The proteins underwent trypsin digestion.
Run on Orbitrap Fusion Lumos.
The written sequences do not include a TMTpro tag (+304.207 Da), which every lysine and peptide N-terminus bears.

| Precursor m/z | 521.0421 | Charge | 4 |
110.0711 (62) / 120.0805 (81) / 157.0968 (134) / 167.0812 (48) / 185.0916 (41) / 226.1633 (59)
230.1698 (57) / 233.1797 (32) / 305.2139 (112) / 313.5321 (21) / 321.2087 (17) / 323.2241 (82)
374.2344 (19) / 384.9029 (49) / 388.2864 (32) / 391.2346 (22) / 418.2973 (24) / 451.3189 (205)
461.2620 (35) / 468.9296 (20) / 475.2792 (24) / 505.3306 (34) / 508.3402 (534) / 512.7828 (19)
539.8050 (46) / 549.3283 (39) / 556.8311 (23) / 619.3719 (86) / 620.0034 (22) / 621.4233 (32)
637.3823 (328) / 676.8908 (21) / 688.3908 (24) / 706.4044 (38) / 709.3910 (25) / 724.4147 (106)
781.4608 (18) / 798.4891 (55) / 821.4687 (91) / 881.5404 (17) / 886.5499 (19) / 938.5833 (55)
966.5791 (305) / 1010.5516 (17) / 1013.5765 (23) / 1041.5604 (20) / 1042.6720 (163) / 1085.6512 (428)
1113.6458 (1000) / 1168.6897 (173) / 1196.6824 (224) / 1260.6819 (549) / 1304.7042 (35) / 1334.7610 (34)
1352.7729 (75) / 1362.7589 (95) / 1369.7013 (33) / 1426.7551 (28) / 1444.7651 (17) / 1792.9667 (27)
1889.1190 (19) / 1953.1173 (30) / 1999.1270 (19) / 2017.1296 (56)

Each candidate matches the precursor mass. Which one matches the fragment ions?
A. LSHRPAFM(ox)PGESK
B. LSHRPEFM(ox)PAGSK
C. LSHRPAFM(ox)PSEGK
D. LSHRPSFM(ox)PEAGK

C; LSHRPAFM(ox)PSEGK.

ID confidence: confident
Fragment matches: 451.32 y1 | 226.16 y1^2 | 508.34 y2 | 637.38 y3 | 724.41 y4 | 821.47 y5 | 418.30 b1 | 505.33 b2 | 798.49 b4 | 966.58 b6 | 1113.65 b7 | 1260.68 b8 | 1444.77 b10 | 619.37 y3-H2O | 706.40 y4-H2O | 781.46 b4-NH3 | 391.23 b4-NH3^2 | 475.28 b6-NH3^2 | 1196.68 b8-CH4SO | 1426.76 b10-H2O | 938.58 a6 | 1085.65 a7 | 157.10 int. PS-CO | 167.08 int. PS-H2O | 185.09 int. PS | 110.07 imm. H | 120.08 imm. F | 305.21 tag ion